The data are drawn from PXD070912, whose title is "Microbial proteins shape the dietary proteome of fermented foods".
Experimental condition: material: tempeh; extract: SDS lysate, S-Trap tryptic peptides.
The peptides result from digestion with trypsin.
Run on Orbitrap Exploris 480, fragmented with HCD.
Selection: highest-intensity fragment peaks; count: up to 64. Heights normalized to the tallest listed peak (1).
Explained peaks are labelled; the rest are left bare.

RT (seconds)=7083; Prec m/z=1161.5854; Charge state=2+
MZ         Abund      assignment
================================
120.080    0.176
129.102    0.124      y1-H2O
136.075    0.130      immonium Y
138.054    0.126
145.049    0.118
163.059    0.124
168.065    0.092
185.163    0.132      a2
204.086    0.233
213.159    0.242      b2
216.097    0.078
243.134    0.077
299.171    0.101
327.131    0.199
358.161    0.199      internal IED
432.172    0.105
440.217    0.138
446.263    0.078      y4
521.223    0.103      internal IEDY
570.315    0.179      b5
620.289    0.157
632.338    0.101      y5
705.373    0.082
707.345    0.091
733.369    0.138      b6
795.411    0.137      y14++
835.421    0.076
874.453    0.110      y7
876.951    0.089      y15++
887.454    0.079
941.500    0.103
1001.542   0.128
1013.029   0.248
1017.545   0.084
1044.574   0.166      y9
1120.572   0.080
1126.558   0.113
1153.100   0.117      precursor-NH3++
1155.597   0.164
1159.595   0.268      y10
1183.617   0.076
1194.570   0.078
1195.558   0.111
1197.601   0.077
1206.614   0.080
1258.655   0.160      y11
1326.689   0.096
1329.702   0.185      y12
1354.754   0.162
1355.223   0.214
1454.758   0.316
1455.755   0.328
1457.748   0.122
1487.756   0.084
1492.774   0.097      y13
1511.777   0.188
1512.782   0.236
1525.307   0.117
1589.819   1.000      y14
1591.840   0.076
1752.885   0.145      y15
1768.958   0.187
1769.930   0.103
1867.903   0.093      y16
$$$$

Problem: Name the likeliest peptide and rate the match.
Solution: LVIEDYPYAVDGLEIWDAIK
Estimated confidence: highly likely

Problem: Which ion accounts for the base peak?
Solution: The identity of the m/z 1589.819 peak is y14: the last 14 residues (PYAVDGLEIWDAIK), charge 1+.